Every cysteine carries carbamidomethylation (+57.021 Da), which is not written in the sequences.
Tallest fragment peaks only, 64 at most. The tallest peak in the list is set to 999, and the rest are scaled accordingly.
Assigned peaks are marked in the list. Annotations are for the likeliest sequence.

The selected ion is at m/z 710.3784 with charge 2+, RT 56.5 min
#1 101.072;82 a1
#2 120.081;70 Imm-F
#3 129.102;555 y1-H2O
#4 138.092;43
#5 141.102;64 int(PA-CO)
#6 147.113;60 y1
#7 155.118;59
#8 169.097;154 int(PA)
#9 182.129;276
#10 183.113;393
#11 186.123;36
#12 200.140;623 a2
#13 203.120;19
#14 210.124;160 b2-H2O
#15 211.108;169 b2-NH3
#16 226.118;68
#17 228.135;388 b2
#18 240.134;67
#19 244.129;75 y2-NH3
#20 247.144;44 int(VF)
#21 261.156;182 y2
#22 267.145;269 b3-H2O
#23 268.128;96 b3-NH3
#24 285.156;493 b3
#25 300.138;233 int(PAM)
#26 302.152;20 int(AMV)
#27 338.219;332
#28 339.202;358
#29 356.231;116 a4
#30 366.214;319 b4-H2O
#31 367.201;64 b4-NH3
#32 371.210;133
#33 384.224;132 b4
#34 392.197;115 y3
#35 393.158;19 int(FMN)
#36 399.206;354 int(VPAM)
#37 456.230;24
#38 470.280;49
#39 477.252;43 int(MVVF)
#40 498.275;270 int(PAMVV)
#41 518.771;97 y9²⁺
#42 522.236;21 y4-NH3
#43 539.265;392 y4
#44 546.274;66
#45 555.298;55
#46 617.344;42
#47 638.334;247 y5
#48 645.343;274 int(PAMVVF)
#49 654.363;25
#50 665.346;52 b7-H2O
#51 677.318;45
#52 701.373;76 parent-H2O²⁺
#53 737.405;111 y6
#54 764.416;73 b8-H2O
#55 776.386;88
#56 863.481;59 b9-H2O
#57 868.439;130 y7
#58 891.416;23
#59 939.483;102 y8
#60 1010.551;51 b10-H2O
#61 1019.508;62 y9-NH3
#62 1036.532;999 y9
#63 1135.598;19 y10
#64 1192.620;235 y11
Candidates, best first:
1. QVGVPAMVVFMNK [0.99]
PTMs: none
Elemental formula: C64H106N16O16S2
Mass error: +0.6 ppm
Explained intensity: 79%
Bond coverage: 11 of 12
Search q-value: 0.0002
Precursor neutral mass: 1418.742 Da

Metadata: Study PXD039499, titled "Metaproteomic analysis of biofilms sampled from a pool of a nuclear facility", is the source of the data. Bead-beating extraction, short SDS-PAGE band, reduction and alkylation, trypsin digestion; nanoLC on C18, 60 min gradient, Q Exactive HF data-dependent top20. Recorded for this sample: organism: biofilm bacterial community (Sphingomonas, Caulobacter, Acidovorax); material: biofilm scraped from pool wall; setting: storage pool for radioactive materials in a nuclear facility. Proteins were proteolysed with trypsin. Recorded on Q Exactive HF.